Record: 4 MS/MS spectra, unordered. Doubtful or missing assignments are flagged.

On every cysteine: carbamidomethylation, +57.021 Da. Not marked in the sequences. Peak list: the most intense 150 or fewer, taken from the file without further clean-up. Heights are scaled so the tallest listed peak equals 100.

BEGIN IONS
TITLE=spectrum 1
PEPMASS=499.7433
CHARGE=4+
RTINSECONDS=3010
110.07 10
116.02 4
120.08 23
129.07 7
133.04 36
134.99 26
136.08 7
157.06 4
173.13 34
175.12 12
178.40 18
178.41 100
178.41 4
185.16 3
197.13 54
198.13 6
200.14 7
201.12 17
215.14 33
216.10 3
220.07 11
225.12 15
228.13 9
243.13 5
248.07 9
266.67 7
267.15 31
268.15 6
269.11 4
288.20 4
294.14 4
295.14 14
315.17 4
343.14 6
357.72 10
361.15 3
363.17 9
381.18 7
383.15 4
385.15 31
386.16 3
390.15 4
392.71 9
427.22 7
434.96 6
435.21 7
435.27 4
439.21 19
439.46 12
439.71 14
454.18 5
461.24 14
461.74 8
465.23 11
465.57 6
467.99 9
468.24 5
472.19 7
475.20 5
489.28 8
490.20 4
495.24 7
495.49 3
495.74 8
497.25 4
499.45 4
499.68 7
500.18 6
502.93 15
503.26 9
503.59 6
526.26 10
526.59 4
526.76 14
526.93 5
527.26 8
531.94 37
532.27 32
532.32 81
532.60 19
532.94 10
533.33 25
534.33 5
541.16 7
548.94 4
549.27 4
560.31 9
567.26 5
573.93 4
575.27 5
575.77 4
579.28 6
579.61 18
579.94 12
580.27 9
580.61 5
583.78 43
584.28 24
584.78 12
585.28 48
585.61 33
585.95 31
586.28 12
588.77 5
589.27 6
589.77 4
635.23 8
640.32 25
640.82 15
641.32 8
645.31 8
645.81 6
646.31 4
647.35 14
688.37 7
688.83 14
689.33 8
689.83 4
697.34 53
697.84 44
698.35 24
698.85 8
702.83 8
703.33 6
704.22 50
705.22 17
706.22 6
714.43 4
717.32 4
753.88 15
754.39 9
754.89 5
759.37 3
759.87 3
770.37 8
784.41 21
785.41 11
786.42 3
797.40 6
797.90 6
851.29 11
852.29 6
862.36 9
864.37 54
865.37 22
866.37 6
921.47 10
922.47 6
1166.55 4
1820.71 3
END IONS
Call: ELCSLNINMHHDPFLR
Confidence in the match: 99%
Close rivals: none found
Mods: only the fixed ones
Mass error: -0.7 ppm
Intensity explained: 62%
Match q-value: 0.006
Source protein: DmX-like protein 1 (DMXL1, Q9Y485)
Residues the ladder does not order: E1-L2
Annotation: [(175.12, "y1"), (288.20, "y2"), (435.27, "y3"), (532.32, "y4"), (266.67, "y4²⁺"), (647.35, "y5"), (784.41, "y6"), (392.71, "y6²⁺"), (921.47, "y7"), (461.24, "y7²⁺"), (526.76, "y8²⁺"), (1166.55, "y9"), (583.78, "y9²⁺"), (640.32, "y10²⁺"), (427.22, "y10³⁺"), (697.34, "y11²⁺"), (465.23, "y11³⁺"), (753.88, "y12²⁺"), (502.93, "y12³⁺"), (797.40, "y13²⁺"), (531.94, "y13³⁺"), (585.28, "y14³⁺"), (439.21, "y14⁴⁺"), (243.13, "b2"), (490.20, "b4"), (717.32, "b6"), (575.27, "y9-NH3²⁺"), (688.83, "y11-NH3²⁺"), (225.12, "b2-H2O"), (385.15, "b3-H2O"), (472.19, "b4-H2O"), (215.14, "a2"), (689.33, "a6"), (495.24, "prec-H2O⁴⁺"), (495.49, "prec-NH3⁴⁺"), (173.13, "int SL-CO"), (200.14, "int LN-CO"), (201.12, "int SL"), (220.07, "int CS-CO"), (228.13, "int LN"), (248.07, "int CS"), (269.11, "int MH"), (315.17, "int SLN"), (343.14, "int LCS-H2O"), (361.15, "int LCS"), (383.15, "int NMH"), (390.15, "int HHD"), (475.20, "int CSLN"), (110.07, "imm. H"), (120.08, "imm. F"), (133.04, "imm. C(cam)"), (386.16, "b3-H2O M+1"), (439.46, "y14⁴⁺ M+1"), (439.71, "y14⁴⁺ M+2"), (461.74, "y7²⁺ M+1"), (465.57, "y11³⁺ M+1"), (495.74, "prec-NH3⁴⁺ M+1"), (503.26, "y12³⁺ M+1"), (503.59, "y12³⁺ M+2"), (527.26, "y8²⁺ M+1"), (532.27, "y13³⁺ M+1"), (532.60, "y13³⁺ M+2"), (532.94, "y13³⁺ M+3"), (533.33, "y4 M+1"), (534.33, "y4 M+2"), (575.77, "y9-NH3²⁺ M+1"), (584.28, "y9²⁺ M+1"), (584.78, "y9²⁺ M+2"), (585.61, "y14³⁺ M+1"), (585.95, "y14³⁺ M+2"), (586.28, "y14³⁺ M+3"), (640.82, "y10²⁺ M+1"), (641.32, "y10²⁺ M+2"), (697.84, "y11²⁺ M+1"), (698.35, "y11²⁺ M+2"), (698.85, "y11²⁺ M+3"), (754.39, "y12²⁺ M+1"), (754.89, "y12²⁺ M+2"), (785.41, "y6 M+1"), (786.42, "y6 M+2"), (797.90, "y13²⁺ M+1"), (922.47, "y7 M+1")]

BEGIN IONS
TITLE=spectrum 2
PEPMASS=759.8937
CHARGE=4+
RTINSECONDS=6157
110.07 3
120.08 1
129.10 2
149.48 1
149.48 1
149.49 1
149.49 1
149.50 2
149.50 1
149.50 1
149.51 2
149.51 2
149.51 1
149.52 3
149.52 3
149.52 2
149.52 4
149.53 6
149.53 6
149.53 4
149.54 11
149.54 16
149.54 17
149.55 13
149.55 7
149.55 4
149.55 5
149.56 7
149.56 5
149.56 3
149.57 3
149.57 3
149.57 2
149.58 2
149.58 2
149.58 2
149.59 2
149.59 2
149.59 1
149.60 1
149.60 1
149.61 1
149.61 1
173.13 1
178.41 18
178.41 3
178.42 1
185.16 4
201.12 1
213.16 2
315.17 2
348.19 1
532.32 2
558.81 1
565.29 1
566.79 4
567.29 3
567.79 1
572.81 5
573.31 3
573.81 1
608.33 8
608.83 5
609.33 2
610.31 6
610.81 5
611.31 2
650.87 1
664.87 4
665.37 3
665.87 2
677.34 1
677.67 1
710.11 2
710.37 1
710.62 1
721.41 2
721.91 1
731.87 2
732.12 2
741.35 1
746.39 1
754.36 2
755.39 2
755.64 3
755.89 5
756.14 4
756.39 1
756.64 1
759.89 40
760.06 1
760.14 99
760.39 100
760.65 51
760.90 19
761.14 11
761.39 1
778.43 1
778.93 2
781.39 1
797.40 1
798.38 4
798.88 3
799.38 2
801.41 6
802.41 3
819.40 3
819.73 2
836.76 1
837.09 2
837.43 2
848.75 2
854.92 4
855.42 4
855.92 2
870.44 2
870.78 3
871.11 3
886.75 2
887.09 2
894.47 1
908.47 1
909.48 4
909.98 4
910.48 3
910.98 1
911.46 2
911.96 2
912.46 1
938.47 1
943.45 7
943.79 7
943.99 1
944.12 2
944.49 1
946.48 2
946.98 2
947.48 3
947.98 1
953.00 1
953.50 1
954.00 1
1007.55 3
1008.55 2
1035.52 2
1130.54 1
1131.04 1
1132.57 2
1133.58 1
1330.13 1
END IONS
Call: LSNLTHDILHAIINFDSPPHPDIQSNK
Confidence in the match: 99%
Close rivals: none found
Mods: none
Mass error: -0.3 ppm
Intensity explained: 63%
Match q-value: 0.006
Source protein: DmX-like protein 1 (DMXL1, Q9Y485)
Residues the ladder does not order: L1-S2, H6-D7, F15-D16, P21-Q24, S25-K27
Annotation: [(348.19, "y3"), (801.41, "y7"), (938.47, "y8"), (1035.52, "y9"), (1132.57, "y10"), (566.79, "y10²⁺"), (610.31, "y11²⁺"), (741.35, "y13²⁺"), (798.38, "y14²⁺"), (854.92, "y15²⁺"), (911.46, "y16²⁺"), (677.34, "y18³⁺"), (836.76, "y22³⁺"), (870.44, "y23³⁺"), (201.12, "b2"), (315.17, "b3"), (781.39, "b7"), (894.47, "b8"), (1007.55, "b9"), (572.81, "b10²⁺"), (608.33, "b11²⁺"), (664.87, "b12²⁺"), (721.41, "b13²⁺"), (778.43, "b14²⁺"), (909.48, "b16²⁺"), (953.00, "b17²⁺"), (129.10, "y1-H2O"), (943.99, "b17-H2O²⁺"), (173.13, "a2"), (755.39, "prec-H2O⁴⁺"), (755.64, "prec-NH3⁴⁺"), (759.89, "prec⁴⁺"), (110.07, "imm. H"), (120.08, "imm. F"), (567.29, "y10²⁺ M+1"), (567.79, "y10²⁺ M+2"), (573.31, "b10²⁺ M+1"), (573.81, "b10²⁺ M+2"), (608.83, "b11²⁺ M+1"), (609.33, "b11²⁺ M+2"), (610.81, "y11²⁺ M+1"), (611.31, "y11²⁺ M+2"), (665.37, "b12²⁺ M+1"), (665.87, "b12²⁺ M+2"), (677.67, "y18³⁺ M+1"), (721.91, "b13²⁺ M+1"), (755.89, "prec-NH3⁴⁺ M+1"), (756.14, "prec-NH3⁴⁺ M+2"), (756.39, "prec-NH3⁴⁺ M+3"), (760.14, "prec⁴⁺ M+1"), (760.39, "prec⁴⁺ M+2"), (760.65, "prec⁴⁺ M+3"), (778.93, "b14²⁺ M+1"), (798.88, "y14²⁺ M+1"), (799.38, "y14²⁺ M+2"), (802.41, "y7 M+1"), (837.09, "y22³⁺ M+1"), (837.43, "y22³⁺ M+2"), (855.42, "y15²⁺ M+1"), (855.92, "y15²⁺ M+2"), (870.78, "y23³⁺ M+1"), (871.11, "y23³⁺ M+2"), (909.98, "b16²⁺ M+1"), (910.48, "b16²⁺ M+2"), (910.98, "b16²⁺ M+3"), (911.96, "y16²⁺ M+1"), (912.46, "y16²⁺ M+2"), (944.49, "b17-H2O²⁺ M+1"), (953.50, "b17²⁺ M+1"), (954.00, "b17²⁺ M+2"), (1008.55, "b9 M+1"), (1133.58, "y10 M+1")]

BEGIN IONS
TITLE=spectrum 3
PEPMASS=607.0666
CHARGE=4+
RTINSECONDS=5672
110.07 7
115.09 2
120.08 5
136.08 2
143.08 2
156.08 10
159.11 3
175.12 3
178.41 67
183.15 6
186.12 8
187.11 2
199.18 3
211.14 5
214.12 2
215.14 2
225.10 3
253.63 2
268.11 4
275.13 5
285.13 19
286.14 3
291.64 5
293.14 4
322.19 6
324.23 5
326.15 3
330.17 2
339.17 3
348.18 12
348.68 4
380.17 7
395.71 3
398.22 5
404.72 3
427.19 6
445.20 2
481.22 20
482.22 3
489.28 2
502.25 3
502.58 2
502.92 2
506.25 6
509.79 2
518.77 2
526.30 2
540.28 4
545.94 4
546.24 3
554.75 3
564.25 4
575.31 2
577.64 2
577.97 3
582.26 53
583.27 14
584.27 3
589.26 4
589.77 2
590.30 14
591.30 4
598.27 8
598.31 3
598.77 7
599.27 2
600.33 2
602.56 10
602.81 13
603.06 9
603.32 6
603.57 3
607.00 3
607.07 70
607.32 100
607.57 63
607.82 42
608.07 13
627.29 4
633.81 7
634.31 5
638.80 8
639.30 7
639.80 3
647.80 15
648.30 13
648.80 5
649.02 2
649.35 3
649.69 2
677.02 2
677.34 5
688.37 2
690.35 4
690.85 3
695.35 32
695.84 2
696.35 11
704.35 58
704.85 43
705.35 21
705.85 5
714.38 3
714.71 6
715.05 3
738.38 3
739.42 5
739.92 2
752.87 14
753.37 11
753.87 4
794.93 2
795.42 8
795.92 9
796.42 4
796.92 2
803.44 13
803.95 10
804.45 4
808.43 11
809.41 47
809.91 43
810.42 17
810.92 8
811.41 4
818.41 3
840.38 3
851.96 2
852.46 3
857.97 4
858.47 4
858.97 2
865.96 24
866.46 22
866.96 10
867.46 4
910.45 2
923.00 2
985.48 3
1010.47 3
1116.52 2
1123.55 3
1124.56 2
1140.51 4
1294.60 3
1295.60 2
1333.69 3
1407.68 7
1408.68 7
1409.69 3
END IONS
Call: FHLNDLACHSVLPLLLTTSHH
Confidence in the match: 99%
Close rivals: none found
Mods: only the fixed ones
Mass error: +0.0 ppm
Intensity explained: 78%
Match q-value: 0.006
Source protein: DmX-like protein 1 (DMXL1, Q9Y485)
Residues the ladder does not order: F1-H2, N4-D5, L6-H9
Annotation: [(156.08, "y1"), (293.14, "y2"), (380.17, "y3"), (481.22, "y4"), (582.26, "y5"), (291.64, "y5²⁺"), (695.35, "y6"), (348.18, "y6²⁺"), (808.43, "y7"), (404.72, "y7²⁺"), (509.79, "y9²⁺"), (600.33, "y16³⁺"), (714.38, "y19³⁺"), (285.13, "b2"), (398.22, "b3"), (627.29, "b5"), (554.75, "b9²⁺"), (598.27, "b10²⁺"), (1294.60, "b11"), (647.80, "b11²⁺"), (1407.68, "b12"), (704.35, "b12²⁺"), (752.87, "b13²⁺"), (502.25, "b13³⁺"), (809.41, "b14²⁺"), (865.96, "b15²⁺"), (577.64, "b15³⁺"), (649.02, "b17³⁺"), (275.13, "y2-H2O"), (564.25, "y5-H2O"), (677.34, "y6-H2O"), (395.71, "y7-H2O²⁺"), (546.24, "b9-NH3²⁺"), (589.26, "b10-H2O²⁺"), (638.80, "b11-H2O²⁺"), (602.56, "prec-H2O⁴⁺"), (602.81, "prec-NH3⁴⁺"), (607.07, "prec⁴⁺"), (159.11, "int SV-CO"), (183.15, "int LP-CO"), (187.11, "int SV"), (211.14, "int LP"), (215.14, "int LT"), (225.10, "int HS"), (324.23, "int LPL"), (326.15, "int TSH"), (427.19, "int TTSH"), (482.22, "int LACH"), (110.07, "imm. H"), (120.08, "imm. F"), (286.14, "b2 M+1"), (348.68, "y6²⁺ M+1"), (502.58, "b13³⁺ M+1"), (502.92, "b13³⁺ M+2"), (577.97, "b15³⁺ M+1"), (583.27, "y5 M+1"), (584.27, "y5 M+2"), (589.77, "b10-H2O²⁺ M+1"), (598.77, "b10²⁺ M+1"), (599.27, "b10²⁺ M+2"), (603.06, "prec-NH3⁴⁺ M+1"), (603.32, "prec-NH3⁴⁺ M+2"), (603.57, "prec-NH3⁴⁺ M+3"), (607.32, "prec⁴⁺ M+1"), (607.57, "prec⁴⁺ M+2"), (607.82, "prec⁴⁺ M+3"), (639.30, "b11-H2O²⁺ M+1"), (639.80, "b11-H2O²⁺ M+2"), (648.30, "b11²⁺ M+1"), (648.80, "b11²⁺ M+2"), (649.35, "b17³⁺ M+1"), (649.69, "b17³⁺ M+2"), (696.35, "y6 M+1"), (704.85, "b12²⁺ M+1"), (705.35, "b12²⁺ M+2"), (705.85, "b12²⁺ M+3"), (714.71, "y19³⁺ M+1"), (715.05, "y19³⁺ M+2"), (753.37, "b13²⁺ M+1"), (753.87, "b13²⁺ M+2"), (809.91, "b14²⁺ M+1"), (810.42, "b14²⁺ M+2"), (810.92, "b14²⁺ M+3"), (866.46, "b15²⁺ M+1"), (866.96, "b15²⁺ M+2"), (867.46, "b15²⁺ M+3"), (1295.60, "b11 M+1"), (1408.68, "b12 M+1"), (1409.69, "b12 M+2")]

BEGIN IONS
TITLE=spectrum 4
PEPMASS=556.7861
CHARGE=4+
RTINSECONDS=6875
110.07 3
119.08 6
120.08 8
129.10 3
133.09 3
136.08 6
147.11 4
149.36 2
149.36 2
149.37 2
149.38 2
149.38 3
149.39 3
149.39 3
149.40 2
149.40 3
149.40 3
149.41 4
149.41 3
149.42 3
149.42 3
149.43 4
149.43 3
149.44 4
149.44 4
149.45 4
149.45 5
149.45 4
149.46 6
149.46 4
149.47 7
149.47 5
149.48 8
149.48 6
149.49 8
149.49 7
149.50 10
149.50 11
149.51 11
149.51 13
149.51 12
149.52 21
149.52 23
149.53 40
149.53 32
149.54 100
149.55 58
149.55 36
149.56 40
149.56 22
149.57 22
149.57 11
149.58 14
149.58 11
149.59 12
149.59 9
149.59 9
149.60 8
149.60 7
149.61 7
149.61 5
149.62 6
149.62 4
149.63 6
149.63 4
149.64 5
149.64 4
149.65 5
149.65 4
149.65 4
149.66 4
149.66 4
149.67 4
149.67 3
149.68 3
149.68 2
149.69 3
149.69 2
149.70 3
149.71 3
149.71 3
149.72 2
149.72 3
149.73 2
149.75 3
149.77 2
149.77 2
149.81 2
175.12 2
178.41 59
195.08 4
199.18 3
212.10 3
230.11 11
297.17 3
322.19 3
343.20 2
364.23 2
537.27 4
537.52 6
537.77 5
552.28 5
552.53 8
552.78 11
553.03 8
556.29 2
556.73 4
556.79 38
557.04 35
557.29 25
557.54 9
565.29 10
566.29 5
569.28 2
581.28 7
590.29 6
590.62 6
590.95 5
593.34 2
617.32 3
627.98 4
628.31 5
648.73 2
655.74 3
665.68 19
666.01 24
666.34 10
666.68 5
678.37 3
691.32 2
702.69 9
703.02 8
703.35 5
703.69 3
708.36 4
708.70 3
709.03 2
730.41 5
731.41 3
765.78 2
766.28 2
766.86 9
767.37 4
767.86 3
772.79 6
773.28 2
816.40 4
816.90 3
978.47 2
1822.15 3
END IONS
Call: TQLLHVFEEDFILNNLEK, carrying a sodium ion in place of a proton (+21.982 Da) at an undetermined site
Confidence in the match: 40%
Close rivals: none found
Annotation: [(147.11, "y1"), (617.32, "y5"), (730.41, "y6"), (766.86, "y12²⁺"), (816.40, "y13²⁺"), (590.29, "y14³⁺"), (627.98, "y15³⁺"), (665.68, "y16³⁺"), (708.36, "y17³⁺"), (230.11, "b2"), (343.20, "b3"), (593.34, "b5"), (297.17, "b5²⁺"), (691.32, "b11²⁺"), (129.10, "y1-H2O"), (212.10, "b2-H2O"), (552.28, "prec-H2O⁴⁺"), (552.53, "prec-NH3⁴⁺"), (556.79, "prec⁴⁺"), (110.07, "imm. H"), (120.08, "imm. F"), (552.78, "prec-NH3⁴⁺ M+1"), (553.03, "prec-NH3⁴⁺ M+2"), (557.04, "prec⁴⁺ M+1"), (557.29, "prec⁴⁺ M+2"), (557.54, "prec⁴⁺ M+3"), (590.62, "y14³⁺ M+1"), (590.95, "y14³⁺ M+2"), (628.31, "y15³⁺ M+1"), (666.01, "y16³⁺ M+1"), (666.34, "y16³⁺ M+2"), (666.68, "y16³⁺ M+3"), (708.70, "y17³⁺ M+1"), (709.03, "y17³⁺ M+2"), (731.41, "y6 M+1"), (767.37, "y12²⁺ M+1"), (767.86, "y12²⁺ M+2"), (816.90, "y13²⁺ M+1")]

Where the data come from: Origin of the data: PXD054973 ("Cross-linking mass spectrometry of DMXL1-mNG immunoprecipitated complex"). Sample origin: Homo sapiens. Cross-linking mass spectrometry was used to capture protein interactions within the DMXL1 complex, which relates to V-ATPase. DMXL1 tagged with mNeonGreen was affinity-purified from U2OS cells and the immune complexes were cross-linked on beads with DSSO. Experimental condition: strain: U2OS; material: cells; genotype: DMXL1-mNeonGreen tagged; extract: anti-mNeonGreen immunoprecipitate, DSSO cross-linked peptides. The peptides come from proteins digested with trypsin. Recorded with HCD fragmentation (instrument: Orbitrap Fusion Lumos).